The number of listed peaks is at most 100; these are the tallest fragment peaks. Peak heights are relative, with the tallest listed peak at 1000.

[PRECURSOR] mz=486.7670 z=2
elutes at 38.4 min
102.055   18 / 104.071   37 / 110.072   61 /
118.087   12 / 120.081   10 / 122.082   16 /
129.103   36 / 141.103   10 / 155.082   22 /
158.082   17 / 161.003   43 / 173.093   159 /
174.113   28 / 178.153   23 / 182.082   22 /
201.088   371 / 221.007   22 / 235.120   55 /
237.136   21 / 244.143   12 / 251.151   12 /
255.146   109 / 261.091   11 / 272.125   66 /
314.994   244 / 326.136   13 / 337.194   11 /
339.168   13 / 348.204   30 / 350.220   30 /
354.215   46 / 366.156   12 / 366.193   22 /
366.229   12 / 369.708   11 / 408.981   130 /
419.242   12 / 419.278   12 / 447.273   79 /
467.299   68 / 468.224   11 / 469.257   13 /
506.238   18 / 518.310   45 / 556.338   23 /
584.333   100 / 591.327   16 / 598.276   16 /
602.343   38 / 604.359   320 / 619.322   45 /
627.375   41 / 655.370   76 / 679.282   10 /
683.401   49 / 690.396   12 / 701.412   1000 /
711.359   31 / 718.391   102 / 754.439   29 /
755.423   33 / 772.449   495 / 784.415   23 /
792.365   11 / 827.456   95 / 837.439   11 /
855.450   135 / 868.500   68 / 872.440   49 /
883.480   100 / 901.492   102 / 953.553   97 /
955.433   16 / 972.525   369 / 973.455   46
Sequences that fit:
  AEAPHLVHV, confident
Molecular formula: C44H69N13O12 | Theoretical neutral mass: 971.5189 Da | Error: +0.6 ppm | Cleavages seen: 8 of 8 | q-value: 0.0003 | Protein match: Alpha-L-iduronidase (IDUA, P35475) | Residues: 26-34 | Organism: Homo sapiens | Observed mass: 971.519 Da
Marked peaks: imm(E) 102.055 | imm(H) 110.072 | y1 118.087 | a2 173.093 | b2 201.088 | internal-PH 235.120 | y2-H2O 237.136 | internal-HL 251.151 | y2 255.146 | b3 272.125 | internal-PHL 348.204 | internal-HLV 350.220 | y3 354.215 | internal-APHL 419.242 | internal-PHLV 447.273 | y4 467.299 | b5 506.238 | internal-PHLVH 584.333 | a6 591.327 | y5 604.359 | b6 619.322 | a7 690.396 | y6 701.412 | b7 718.391 | y7 772.449 | a8 827.456 | b8-H2O 837.439 | b8 855.450 | y8-H2O 883.480 | y8 901.492 | prec 972.525

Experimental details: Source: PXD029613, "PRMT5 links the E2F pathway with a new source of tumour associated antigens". The sample derives from Homo sapiens. Sample details: strain: HCT116; material: colon cancer cells. Measurement was carried out with no protease digestion. MS instrument: Orbitrap Fusion Lumos.